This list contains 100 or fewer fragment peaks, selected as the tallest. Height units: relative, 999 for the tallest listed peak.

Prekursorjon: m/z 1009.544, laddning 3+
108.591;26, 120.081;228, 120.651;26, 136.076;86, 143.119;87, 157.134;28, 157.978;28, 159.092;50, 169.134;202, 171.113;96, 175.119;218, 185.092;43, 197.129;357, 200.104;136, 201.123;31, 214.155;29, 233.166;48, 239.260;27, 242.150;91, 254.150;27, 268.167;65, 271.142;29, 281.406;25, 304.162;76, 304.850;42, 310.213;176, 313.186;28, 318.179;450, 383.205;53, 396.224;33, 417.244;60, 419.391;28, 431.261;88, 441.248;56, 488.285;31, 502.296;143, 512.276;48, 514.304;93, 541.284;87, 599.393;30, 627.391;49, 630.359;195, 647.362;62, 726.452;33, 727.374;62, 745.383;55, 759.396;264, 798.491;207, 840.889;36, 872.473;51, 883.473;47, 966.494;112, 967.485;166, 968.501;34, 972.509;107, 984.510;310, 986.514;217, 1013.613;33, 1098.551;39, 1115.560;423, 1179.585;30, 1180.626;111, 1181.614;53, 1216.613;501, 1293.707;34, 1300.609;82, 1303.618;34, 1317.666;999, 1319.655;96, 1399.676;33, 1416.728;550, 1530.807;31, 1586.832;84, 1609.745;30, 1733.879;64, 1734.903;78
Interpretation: GIAQAANTTGVPVIFGIVTTENIEQAIE[Methyl]R [likely]
Observed mass: 3025.610 Da
Fragment matches: 120.081: Imm-F, 143.119: a2+, 169.134: int(VP-CO), 171.113: b2+, 175.119: y1+, 197.129: int(VP), 200.104: int(AQ), 201.123: int(VT), 214.155: a3+, 242.150: b3+, 254.150: int(GVP), 310.213: int(PVI), 313.186: int(IAQ), 318.179: y2+, 431.261: y3+, 441.248: b5+, 502.296: y4+, 512.276: b6+, 514.304: int(PVIFG), 630.359: y5+, 727.374: b8+, 759.396: y6+, 872.473: y7+, 966.494: b11-H2O+, 967.485: b11-NH3+, 968.501: y8-H2O+, 984.510: b11+, 986.514: y8+, 1098.551: y9-NH3+, 1115.560: y9+, 1180.626: b13+, 1216.613: y10+, 1293.707: b14+, 1317.666: y11+, 1416.728: y12+, 1586.832: y14+, 1733.879: y15+

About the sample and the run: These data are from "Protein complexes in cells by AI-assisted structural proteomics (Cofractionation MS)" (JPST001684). The sample was taken from Bacillus subtilis subsp. subtilis str. 168. Sample conditions: strain: 168. Cleavage enzyme: trypsin. Note that the instrument was Q Exactive.